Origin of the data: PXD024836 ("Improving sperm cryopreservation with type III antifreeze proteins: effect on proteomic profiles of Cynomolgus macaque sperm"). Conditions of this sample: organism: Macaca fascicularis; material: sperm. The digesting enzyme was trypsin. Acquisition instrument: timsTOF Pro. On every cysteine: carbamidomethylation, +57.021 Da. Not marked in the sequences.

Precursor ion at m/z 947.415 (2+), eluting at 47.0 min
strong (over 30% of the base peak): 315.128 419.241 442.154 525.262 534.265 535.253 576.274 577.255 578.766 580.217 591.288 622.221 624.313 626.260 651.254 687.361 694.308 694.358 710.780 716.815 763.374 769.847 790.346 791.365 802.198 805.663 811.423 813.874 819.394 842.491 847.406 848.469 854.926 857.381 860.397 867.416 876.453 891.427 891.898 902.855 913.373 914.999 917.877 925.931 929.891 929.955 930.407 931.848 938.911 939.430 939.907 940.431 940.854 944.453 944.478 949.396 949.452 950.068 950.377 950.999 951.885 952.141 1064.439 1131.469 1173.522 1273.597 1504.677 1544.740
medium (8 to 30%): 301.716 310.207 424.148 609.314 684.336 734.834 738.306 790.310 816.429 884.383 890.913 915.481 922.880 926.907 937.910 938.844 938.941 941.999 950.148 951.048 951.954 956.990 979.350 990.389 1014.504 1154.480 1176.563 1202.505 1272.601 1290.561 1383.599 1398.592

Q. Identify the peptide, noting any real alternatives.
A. AENFCVCHLATGDMLR
Posterior probability: 99%
Other contenders: none

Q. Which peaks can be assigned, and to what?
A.
- 419.241: y3
- 534.265: y4
- 591.288: y5
- 763.374: y7
- 876.453: y8
- 1173.522: y10
- 1272.601: y11
- 716.815: y12++
- 790.346: y13++
- 315.128: b3
- 622.221: b5
- 1131.469: b9
- 1202.505: b10
- 738.306: b13++
- 578.766: y10-NH3++
- 938.911: precursor-NH3++

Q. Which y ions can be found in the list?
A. y3, y4, y5, y7, y8, y10, y11, y12 and y13.

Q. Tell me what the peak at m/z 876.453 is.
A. The signal at m/z 876.453 corresponds to y8, namely the last 8 residues (LATGDMLR), charge 1+.

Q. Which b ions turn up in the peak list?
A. b3, b5, b9, b10 and b13.